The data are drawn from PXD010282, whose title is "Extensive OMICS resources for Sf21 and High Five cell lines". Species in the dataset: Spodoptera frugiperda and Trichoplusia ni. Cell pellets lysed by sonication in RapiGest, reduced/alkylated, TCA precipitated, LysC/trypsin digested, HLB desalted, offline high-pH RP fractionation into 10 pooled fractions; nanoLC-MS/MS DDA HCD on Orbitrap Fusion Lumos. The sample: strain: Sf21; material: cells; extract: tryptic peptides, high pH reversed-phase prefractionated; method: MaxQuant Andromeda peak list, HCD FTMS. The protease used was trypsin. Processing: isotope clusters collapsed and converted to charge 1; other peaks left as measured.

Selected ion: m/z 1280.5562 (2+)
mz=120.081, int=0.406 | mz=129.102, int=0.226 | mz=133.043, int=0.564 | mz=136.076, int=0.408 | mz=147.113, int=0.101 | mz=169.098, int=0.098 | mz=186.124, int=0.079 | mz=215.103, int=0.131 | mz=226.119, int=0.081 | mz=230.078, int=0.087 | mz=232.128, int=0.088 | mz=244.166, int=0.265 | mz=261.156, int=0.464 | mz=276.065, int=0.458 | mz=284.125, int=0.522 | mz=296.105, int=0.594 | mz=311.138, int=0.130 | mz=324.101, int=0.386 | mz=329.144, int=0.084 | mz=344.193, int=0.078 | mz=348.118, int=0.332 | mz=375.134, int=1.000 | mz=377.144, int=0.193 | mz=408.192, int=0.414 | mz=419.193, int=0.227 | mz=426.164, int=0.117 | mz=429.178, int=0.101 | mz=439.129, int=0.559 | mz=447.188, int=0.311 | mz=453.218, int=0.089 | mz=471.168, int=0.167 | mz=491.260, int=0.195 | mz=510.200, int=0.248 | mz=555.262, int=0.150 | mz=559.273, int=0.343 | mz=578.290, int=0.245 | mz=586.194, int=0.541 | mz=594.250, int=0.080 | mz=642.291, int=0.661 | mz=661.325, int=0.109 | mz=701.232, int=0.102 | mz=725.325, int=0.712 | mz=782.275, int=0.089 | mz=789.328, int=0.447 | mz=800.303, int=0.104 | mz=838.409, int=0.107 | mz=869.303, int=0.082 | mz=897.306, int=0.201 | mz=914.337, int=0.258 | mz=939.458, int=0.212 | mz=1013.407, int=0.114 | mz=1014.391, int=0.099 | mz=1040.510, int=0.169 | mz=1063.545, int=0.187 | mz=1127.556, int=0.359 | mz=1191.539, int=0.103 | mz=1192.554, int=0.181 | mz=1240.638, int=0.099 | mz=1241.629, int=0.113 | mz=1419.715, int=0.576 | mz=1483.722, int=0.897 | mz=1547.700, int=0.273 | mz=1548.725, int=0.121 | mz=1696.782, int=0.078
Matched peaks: Imm-F (120.08), y1-H2O (129.10), Imm-C(cam) (133.04), Imm-Y (136.08), y1 (147.11), b2 (215.10), y2 (261.16), int. DNV (329.14), y3-CH4SO (344.19), b3 (375.13), int. FDN (377.14), y3 (408.19), int. YFD (426.16), int. DC[Carbamidomethyl]Y (439.13), int. C[Carbamidomethyl]YF (471.17), y4-CH4SO (491.26), y4 (555.26), y5-CH4SO (578.29), int. DC[Carbamidomethyl]YF (586.19), y5 (642.29), y6-CH4SO (725.33), b6-H2O (782.28), y6 (789.33), y7-CH4SO (838.41), b7-NH3 (897.31), b7 (914.34), y8-CH4SO (939.46), b8 (1013.41), y9-CH4SO (1040.51), y10 (1191.54), y14 (1547.70)
Possible identities:
#1 VDC[Carbamidomethyl]YFDNVGGEISTTIM[Oxidation]SFM[Oxidation]NK	0.99
Error: +0.4 ppm
Backbone bonds with an ion: 11 of 21
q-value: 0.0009
Measured neutral mass: 2559.098 Da